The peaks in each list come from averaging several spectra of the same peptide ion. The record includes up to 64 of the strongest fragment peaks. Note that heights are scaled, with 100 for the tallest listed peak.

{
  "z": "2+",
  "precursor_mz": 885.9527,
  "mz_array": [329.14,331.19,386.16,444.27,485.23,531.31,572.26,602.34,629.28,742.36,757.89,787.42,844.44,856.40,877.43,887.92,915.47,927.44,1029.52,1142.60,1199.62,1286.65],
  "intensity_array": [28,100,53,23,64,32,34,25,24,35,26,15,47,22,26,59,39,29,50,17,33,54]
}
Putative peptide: N[Deamidated]AAAGVSGLNAGNAASIPSK - 99%
Modifications: deamidation on N1
Organism: Zea mays
Ions assigned: 329.14 is b4, 331.19 is y3, 386.16 is b5, 444.27 is y4, 485.23 is b6, 531.31 is y5, 572.26 is b7, 602.34 is y6, 629.28 is b8, 742.36 is b9, 787.42 is y8, 844.44 is y9, 856.40 is b10, 877.43 is p-NH3^2, 915.47 is y10, 927.44 is b11, 1029.52 is y11, 1142.60 is y12, 1199.62 is y13, 1286.65 is y14

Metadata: Material from Zea mays was analysed. Fragment ions were generated by CID.